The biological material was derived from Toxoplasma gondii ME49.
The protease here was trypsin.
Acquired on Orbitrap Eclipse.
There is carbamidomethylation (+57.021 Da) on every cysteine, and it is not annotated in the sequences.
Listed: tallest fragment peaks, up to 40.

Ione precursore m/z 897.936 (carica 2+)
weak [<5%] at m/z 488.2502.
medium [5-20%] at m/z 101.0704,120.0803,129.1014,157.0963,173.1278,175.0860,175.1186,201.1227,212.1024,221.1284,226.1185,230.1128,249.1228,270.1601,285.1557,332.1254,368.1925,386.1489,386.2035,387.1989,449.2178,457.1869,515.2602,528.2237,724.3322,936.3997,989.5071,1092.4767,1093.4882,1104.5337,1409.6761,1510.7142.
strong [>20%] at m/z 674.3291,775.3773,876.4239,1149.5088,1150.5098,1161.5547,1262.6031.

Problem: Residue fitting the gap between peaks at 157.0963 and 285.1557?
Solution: A difference of 128.0594 is observed; it matches glutamine (Q), residue mass 128.0586.

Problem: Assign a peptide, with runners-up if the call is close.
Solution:
1. GVQTFTGDITTPQCAAK - high

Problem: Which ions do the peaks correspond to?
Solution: 101.0704 Q immonium; 120.0803 F immonium; 129.1014 a2; 157.0963 b2; 201.1227 y2-NH3; 212.1024 int(QT-H2O); 221.1284 int(TF-CO); 226.1185 int(PQ); 230.1128 int(QT); 249.1228 int(TF); 285.1557 b3; 368.1925 b4-H2O; 386.1489 int(PQC); 386.2035 b4; 449.2178 y4; 457.1869 int(PQCA); 515.2602 b5-H2O; 528.2237 int(PQCAA); 674.3291 y6; 775.3773 y7; 876.4239 y8; 989.5071 y9; 1104.5337 y10; 1161.5547 y11; 1262.6031 y12; 1409.6761 y13; 1510.7142 y14

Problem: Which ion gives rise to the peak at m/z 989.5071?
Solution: The signal at m/z 989.5071 corresponds to y9, namely the last 9 residues (ITTPQCAAK), charge 1+.